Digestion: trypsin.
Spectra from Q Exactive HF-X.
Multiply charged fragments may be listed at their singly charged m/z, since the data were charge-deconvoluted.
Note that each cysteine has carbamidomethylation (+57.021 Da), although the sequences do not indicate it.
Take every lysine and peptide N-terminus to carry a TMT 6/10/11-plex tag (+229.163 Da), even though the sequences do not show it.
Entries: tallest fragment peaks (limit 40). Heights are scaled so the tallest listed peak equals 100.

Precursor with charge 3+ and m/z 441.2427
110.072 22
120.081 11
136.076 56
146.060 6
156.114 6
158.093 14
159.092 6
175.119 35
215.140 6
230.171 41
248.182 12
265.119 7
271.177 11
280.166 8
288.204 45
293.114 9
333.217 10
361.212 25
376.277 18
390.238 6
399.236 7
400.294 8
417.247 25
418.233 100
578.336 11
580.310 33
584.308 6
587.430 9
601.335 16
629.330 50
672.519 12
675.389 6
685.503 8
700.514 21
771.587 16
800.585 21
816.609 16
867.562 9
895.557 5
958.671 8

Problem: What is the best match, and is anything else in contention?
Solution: MGPNIYELR, probability 0.99

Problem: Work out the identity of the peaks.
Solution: Imm-Y (136.076) | y1-NH3 (158.093) | y1 (175.119) | tag ion (230.171) | internal YE-CO (265.119) | y2-NH3 (271.177) | y2 (288.204) | internal YE (293.114) | a1 (333.217) | b1 (361.212) | a2 (390.238) | y3-H2O (399.236) | y3 (417.247) | b2 (418.233) | y4 (580.310) | a4 (601.335) | b4 (629.330) | y5-H2O (675.389)

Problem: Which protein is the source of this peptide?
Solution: Protein NipSnap homolog 1 (NIPSNAP1, Q9BPW8), residues 180 to 188.

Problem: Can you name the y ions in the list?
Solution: y1, y2, y3 and y4.

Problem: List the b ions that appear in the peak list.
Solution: b1, b2 and b4.